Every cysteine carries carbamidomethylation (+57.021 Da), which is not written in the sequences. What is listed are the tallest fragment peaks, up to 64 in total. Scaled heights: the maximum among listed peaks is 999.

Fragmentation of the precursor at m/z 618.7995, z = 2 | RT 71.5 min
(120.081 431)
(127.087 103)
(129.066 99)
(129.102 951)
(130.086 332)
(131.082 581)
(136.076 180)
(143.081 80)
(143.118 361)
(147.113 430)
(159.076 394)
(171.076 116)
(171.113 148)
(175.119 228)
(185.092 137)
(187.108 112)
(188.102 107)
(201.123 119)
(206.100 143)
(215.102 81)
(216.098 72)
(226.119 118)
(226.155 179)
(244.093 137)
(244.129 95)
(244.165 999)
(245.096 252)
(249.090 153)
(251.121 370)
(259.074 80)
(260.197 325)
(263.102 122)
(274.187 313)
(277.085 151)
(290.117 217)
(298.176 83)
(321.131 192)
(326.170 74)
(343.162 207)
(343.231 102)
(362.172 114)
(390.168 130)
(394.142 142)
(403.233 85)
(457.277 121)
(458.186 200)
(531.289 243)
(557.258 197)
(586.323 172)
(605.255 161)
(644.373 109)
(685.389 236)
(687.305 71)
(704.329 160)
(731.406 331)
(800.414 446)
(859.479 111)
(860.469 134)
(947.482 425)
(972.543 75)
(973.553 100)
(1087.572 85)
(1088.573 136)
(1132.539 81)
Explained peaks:
- 147.113: y1 +K
- 244.165: y2 +P
- 343.231: y3 +V
- 457.277: y4 +N
- 586.323: y5 +E
- 685.389: y6 +V
- 800.414: y7 +D
- 947.482: y8 +F
- 159.076: b2 +SA
- 290.117: b3 +M
- 129.102: y1-18
- 130.086: y1-17
- 226.155: y2-18
- 1132.539: y10-17
- 131.082: a2
- 343.162: int VEN
- 362.172: int FDV
- 394.142: int MFD
- 458.186: int DVEN
- 120.081: Imm-F
Top candidate: SAMFDVENVPK, 99%
PTMs: none
Chemical formula: C54H85N13O18S
Theoretical neutral mass: 1235.5856 Da
Explained intensity: 50%
Bonds covered: 9 of 10
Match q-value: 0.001
Precursor neutral mass: 1235.584 Da
Apparently also in the isolation window: MEIM[+15.9949]DKDLQSIQEVR, charge 3, m/z 617.64; its peaks: y1 175.119, y2 274.187, y3 403.233, y4 531.289, y5 644.373, y6 731.406, y8 972.543, y9 1087.572

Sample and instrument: Proteolytic enzyme: trypsin. Mass spectrometer: Q Exactive. Fragmentation method: HCD.